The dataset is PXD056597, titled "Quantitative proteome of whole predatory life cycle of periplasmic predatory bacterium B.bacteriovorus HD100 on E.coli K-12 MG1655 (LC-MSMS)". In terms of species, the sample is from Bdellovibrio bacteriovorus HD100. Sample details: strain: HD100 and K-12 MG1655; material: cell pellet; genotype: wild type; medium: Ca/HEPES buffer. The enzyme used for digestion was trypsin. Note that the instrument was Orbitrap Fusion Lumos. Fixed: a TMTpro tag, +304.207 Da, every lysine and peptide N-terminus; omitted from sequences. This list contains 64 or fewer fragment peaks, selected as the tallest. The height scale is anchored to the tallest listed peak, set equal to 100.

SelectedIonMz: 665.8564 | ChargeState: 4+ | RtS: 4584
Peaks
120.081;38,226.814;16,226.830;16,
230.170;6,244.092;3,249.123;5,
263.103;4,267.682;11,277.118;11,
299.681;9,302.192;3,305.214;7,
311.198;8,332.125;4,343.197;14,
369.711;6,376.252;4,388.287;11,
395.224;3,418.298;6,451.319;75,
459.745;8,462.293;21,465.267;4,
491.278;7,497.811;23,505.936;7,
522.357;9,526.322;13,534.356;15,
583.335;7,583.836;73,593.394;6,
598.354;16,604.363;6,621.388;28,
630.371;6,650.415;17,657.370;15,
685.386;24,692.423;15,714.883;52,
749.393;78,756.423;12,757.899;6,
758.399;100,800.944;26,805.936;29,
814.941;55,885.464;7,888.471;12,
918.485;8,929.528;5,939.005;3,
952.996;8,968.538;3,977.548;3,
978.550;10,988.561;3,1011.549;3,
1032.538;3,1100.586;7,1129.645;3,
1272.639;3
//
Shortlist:
1. ADKAGDFDSLFEASM[Oxidation]K | 99%
PTMs: oxidation on M15
Calculated monoisotopic mass: 2659.3985 Da
Matched intensity: 79%
Bonds covered: 15 of 15
Source protein: Small ribosomal subunit protein bS1 (rpsA, Q6MP05)
Location: 33-48
Observed mass: 2659.396 Da
Residues whose order the peaks leave open: none
Peak labels: b9++ (758.399), b9-H2O++ (749.393), y1 (451.319), b6++ (583.836), b10++ (814.941), b8++ (714.883), immonium F (120.081), b10-H2O++ (805.936), y3-CH4SO (621.388), y3 (685.386), b4++ (497.811), b3++ (462.293), y2 (598.354), y4-CH4SO (692.423), y2-CH4SO (534.356), b7++ (657.370), y3++ (343.197), b5++ (526.322), b11++ (888.471), y4 (756.423), y2-CH4SO++ (267.682), int FE (277.118), y2++ (299.681), b12++ (952.996), y3-CH4SO++ (311.198), y5 (885.464), b2 (491.278), tag ion (305.214), y4-H2O++ (369.711), int FE-CO (249.123), b1 (376.252), int DF (263.103), y6 (1032.538), y6-CH4SO (968.538), int AGD (244.092)